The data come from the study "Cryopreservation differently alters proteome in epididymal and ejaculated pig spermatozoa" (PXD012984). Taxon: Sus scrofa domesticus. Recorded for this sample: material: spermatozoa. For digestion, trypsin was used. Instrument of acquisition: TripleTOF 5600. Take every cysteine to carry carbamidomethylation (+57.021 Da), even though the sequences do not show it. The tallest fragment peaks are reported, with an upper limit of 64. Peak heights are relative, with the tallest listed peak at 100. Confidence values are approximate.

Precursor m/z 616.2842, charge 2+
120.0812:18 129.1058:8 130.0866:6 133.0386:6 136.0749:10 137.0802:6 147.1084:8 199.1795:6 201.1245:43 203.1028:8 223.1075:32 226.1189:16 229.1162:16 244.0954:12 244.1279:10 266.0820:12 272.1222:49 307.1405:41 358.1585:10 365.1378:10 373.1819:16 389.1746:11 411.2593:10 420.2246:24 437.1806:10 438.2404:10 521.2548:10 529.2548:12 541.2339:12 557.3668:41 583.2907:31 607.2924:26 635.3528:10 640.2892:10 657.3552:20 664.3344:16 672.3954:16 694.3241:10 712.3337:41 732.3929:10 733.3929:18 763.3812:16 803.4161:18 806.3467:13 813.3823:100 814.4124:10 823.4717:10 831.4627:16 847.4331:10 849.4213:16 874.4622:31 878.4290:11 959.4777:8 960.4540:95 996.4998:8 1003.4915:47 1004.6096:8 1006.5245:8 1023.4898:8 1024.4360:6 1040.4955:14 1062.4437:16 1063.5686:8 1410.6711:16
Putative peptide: GDVFTEYICK, near certain
Molecular formula: C55H82N12O18S
Monoisotopic mass: 1230.5591 Da
Precursor error: -4.2 ppm
Share of listed intensity explained: 40%
Protein match: Lactadherin (MFGE8, P79385)
Precursor neutral mass: 1230.554 Da
Order taken from the database: G1-V3, C9-K10
Identified fragments: [(813.38, "y6"), (960.45, "y7"), (272.12, "b3"), (712.33, "y5"), (307.14, "y2"), (583.29, "y4"), (607.29, "precursor-H2O^2"), (420.22, "y3"), (120.08, "immonium F"), (244.13, "a3"), (136.07, "immonium Y"), (521.25, "y8-H2O^2"), (694.32, "y5-H2O"), (130.09, "y1-NH3")]